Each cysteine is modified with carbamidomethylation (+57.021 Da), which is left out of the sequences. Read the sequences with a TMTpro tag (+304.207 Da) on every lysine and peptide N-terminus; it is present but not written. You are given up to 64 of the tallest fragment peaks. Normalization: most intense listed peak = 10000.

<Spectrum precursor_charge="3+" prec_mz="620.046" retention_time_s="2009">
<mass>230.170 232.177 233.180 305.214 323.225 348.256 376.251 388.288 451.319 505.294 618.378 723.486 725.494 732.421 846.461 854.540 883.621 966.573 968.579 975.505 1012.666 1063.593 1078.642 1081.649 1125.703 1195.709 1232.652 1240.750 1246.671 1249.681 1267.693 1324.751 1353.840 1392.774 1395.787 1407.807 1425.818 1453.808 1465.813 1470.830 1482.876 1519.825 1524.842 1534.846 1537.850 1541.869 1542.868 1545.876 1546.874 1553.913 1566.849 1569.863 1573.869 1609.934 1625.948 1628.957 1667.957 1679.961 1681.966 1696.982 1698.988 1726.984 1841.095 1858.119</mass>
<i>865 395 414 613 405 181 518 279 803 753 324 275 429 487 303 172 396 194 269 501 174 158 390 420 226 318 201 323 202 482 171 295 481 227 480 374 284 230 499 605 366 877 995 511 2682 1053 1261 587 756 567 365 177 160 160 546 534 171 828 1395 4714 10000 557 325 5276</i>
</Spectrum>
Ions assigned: y_1 = 451.32; y_2 = 883.62; y_3 = 1012.67; y_5 = 1240.75; y_6 = 1353.84; y_7 = 1482.88; b_1 = 376.25; b_2 = 505.29; b_3 = 618.38; b_4 = 732.42; b_5 = 846.46; b_6 = 975.51; b_7 = 1407.81; a_1 = 348.26; precursor = 1858.12; whole tag = 305.21
Candidate peptides:
* AELNNEKK (0.90)
Modifications: only the fixed ones; Cleavages seen: 7 of 7; Species: Rattus norvegicus; Observed mass: 1857.116 Da

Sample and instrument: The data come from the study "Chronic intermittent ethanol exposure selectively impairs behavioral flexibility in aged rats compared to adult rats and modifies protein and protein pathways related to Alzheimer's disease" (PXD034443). Organism of origin: Rattus norvegicus. The sample: material: hippocampus; time: aged (70 weeks old at start); tmt mix: ethanol gavage and water gavage rats; fraction: 17. The sample was digested using trypsin. Spectra from Q Exactive HF.